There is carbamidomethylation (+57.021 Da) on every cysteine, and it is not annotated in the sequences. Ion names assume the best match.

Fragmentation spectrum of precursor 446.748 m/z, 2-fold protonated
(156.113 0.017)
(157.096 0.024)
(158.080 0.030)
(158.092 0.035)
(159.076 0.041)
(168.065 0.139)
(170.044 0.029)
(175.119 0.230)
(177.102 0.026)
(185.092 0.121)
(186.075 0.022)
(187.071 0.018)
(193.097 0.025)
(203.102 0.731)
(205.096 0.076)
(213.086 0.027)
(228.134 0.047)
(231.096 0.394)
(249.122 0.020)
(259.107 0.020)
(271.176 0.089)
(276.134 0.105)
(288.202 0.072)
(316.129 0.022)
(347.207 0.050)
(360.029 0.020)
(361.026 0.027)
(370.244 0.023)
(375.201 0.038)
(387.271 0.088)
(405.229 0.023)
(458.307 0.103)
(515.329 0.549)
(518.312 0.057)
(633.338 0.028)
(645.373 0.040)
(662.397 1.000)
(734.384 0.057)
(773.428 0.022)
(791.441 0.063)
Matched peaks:
- 175.12: y1 +R
- 288.20: y2 +L
- 387.27: y3 +V
- 458.31: y4 +A
- 515.33: y5 +G
- 662.40: y6 +F
- 791.44: y7 +E
- 231.10: b2 +TE
- 158.09: y1-NH3
- 271.18: y2-NH3
- 370.24: y3-NH3
- 645.37: y6-NH3
- 773.43: y7-H2O
- 213.09: b2-H2O
- 203.10: a2
- 177.10: int FG-CO
- 205.10: int FG
- 228.13: int GAV
- 276.13: int FGA
- 375.20: int FGAV
Hits:
1. TEFGAVLR, very high, 99%
PTMs: none
Chemical formula: C40H65N11O12
Share of listed intensity explained: 83%
Backbone bonds with an ion: 7 of 7
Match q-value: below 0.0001
Observed mass: 891.481 Da

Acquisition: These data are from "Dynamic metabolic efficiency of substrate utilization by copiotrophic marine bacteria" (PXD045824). Organisms in this study: Alteromonas macleodii and Ruegeria pomeroyi DSS-3. Recorded for this sample: strain: DSS-3; material: cells; medium: acetate. Digestion: trypsin. The mass spectrometer used for acquisition was Orbitrap Fusion.